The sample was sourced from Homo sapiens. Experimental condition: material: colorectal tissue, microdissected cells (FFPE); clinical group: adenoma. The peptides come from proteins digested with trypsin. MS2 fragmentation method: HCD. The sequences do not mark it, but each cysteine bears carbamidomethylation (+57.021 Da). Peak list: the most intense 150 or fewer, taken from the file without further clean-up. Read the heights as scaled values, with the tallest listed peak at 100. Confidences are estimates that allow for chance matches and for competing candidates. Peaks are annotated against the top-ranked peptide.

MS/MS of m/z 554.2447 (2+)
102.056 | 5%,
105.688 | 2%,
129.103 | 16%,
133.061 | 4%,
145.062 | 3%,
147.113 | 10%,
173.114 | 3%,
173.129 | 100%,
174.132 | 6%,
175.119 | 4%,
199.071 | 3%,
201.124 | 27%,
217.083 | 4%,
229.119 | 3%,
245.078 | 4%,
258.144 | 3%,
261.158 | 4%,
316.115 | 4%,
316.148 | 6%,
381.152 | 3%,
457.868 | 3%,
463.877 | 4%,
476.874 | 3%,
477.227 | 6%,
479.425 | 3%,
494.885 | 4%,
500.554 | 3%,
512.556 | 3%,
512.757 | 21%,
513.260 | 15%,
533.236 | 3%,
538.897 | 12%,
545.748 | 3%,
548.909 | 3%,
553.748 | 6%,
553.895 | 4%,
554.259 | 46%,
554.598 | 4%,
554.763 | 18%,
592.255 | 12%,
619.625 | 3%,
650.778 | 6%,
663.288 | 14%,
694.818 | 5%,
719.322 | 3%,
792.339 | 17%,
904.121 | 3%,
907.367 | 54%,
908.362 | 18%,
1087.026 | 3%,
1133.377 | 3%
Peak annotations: 147.113 -> y1 | 261.158 -> y2 | 477.227 -> y4 | 592.255 -> y5 | 663.288 -> y6 | 792.339 -> y7 | 907.367 -> y8 | 201.124 -> b2 | 316.148 -> b3 | 129.103 -> y1-H2O | 173.129 -> a2 | 199.071 -> internal SE-H2O | 217.083 -> internal SE | 229.119 -> internal LD | 245.078 -> internal DE | 316.115 -> internal DEA | 102.056 -> E immonium | 174.132 -> a2 13C
Proposed sequence: SLDEADSENK
Confidence: 99%
PTMs: none
Chemical formula: C43H70N12O22
Calculated mass: 1106.4728 Da
Mass error: +1.9 ppm
Intensity explained: 57%
Protein's organism: Homo sapiens